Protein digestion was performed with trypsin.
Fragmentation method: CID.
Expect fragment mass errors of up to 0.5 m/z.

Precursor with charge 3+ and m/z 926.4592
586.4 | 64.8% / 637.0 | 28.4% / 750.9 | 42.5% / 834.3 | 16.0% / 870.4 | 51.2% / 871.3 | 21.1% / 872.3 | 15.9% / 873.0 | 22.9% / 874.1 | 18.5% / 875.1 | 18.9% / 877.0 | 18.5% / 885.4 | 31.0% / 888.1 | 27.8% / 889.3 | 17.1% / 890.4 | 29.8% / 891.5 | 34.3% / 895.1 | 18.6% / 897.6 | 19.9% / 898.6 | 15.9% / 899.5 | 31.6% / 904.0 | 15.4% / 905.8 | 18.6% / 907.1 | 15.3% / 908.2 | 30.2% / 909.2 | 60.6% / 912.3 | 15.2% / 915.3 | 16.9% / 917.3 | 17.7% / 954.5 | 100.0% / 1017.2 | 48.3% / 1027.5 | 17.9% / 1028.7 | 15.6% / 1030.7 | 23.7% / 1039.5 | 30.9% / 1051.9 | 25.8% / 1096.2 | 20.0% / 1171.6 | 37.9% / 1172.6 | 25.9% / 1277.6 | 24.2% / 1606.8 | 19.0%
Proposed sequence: TGMALILGIYDEPMTPGQC[Carbamidomethyl]NLVVER
Chance of being right: 90%
Modifications: carbamidomethylation on C19
Monoisotopic mass: 2776.3598 Da
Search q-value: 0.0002
Observed mass: 2776.356 Da
Order not shown by the fragments: T1-I6, G8-I9, D11-E12, P13-M14, P16-Q18, C19-R25
Assigned peaks:
mz,ion
586.4,y10++
637.0,y11++
750.9,y13++
870.4,b9
871.3,b9 13C
873.0,y15++
889.3,y7
954.5,y16++
1030.7,y18-H2O++
1039.5,y18++
1096.2,y19++
1171.6,y10
1172.6,y10 13C
1277.6,b12
1606.8,b15